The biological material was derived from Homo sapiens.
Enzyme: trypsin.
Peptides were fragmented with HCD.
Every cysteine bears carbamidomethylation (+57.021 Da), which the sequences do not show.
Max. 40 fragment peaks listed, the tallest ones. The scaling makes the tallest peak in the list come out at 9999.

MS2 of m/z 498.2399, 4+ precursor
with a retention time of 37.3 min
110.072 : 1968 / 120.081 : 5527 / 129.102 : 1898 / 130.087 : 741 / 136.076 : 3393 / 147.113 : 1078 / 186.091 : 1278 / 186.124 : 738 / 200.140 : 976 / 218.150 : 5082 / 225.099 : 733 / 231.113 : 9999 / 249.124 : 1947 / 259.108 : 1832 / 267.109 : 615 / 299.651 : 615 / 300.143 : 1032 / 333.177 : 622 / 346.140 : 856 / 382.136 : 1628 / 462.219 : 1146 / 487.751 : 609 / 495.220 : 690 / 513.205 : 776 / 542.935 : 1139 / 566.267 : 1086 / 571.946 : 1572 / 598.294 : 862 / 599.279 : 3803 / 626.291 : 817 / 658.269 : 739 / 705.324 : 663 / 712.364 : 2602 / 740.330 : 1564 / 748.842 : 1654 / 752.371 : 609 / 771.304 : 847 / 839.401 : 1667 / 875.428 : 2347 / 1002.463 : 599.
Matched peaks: y1 +K (147.113) | y2 +A (218.150) | y3 +N(+0.98) (333.177) | y4 +E (462.219) | y5 +H (599.279) | y5++ (300.143) | y6 +I (712.364) | y7 +Y (875.428) | y8++ +V (487.751) | y14+++ (542.935) | y15+++ +S (571.946) | y1-H2O (129.102) | y1-NH3 (130.087) | y2-H2O (200.140) | b2-H2O (259.108) | b3-H2O (346.140) | b7-H2O (771.304) | a2 (249.124) | internal-SH (225.099) | internal-HE (267.109) | internal-HEN(+0.98) (382.136) | internal-IHEN(+0.98) (495.220) | Imm-H (110.072) | Imm-F (120.081) | Imm-Y (136.076)
Leading candidate: EFSSSHNINVYIHEN(+0.98)AK
Probability: 0.99
PTMs: deamidation on N15; Elemental formula: C87H128N24O30; Calculated mass: 1988.9228 Da; Share of listed intensity explained: 65%; Observed mass: 1988.930 Da